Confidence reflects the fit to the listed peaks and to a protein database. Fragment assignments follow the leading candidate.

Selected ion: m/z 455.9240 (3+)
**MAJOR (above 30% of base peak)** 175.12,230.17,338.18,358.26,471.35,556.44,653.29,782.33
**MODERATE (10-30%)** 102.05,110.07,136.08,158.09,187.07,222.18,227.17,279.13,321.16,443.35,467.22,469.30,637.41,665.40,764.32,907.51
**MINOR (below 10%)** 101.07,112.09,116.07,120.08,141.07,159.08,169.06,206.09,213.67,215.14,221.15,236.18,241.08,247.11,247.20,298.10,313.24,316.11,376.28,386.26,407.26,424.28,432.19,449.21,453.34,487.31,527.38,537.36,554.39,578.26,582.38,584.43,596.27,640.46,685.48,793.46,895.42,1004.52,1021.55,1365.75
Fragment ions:
* 556.44 = a3
* 230.17 = cleaved tag
* 653.29 = y5
* 358.26 = b1
* 338.18 = y2
* 471.35 = b2
* 175.12 = y1
* 782.33 = y6
* 227.17 = b2-H2O++
* 136.08 = imm. Y
* 467.22 = y3
* 764.32 = y6-H2O
* 321.16 = y2-NH3
* 102.05 = imm. E
* 158.09 = y1-NH3
* 443.35 = a2
* 187.07 = int(EG)
* 584.43 = b3
* 596.27 = y4
* 316.11 = int(EGE)
* 449.21 = y3-H2O
* 159.08 = int(EG-CO)
* 236.18 = b2++
* 169.06 = int(EG-H2O)
* 453.34 = b2-H2O
* 298.10 = int(EGE-H2O)
* 1365.75 = precursor
* 578.26 = y4-H2O
* 895.42 = y7
* 112.09 = imm. R-NH3
Top hit: [TMT6plex]-KLLEGEEYR
Probability: 0.55
Next best: K[TMT6plex]LLEGEEYR (0.45)
Localization is not certain.

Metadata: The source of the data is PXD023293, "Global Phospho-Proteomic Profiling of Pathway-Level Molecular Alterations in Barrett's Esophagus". The sample is from Homo sapiens. Conditions of this sample: material: esophageal biopsy; multiplexed: Barrett's esophagus, paired adjacent normal and non-Barrett's control biopsies. Cleaved with trypsin. The instrument used was Q Exactive HF-X. Processing: isotope clusters collapsed and converted to charge 1; other peaks left as measured.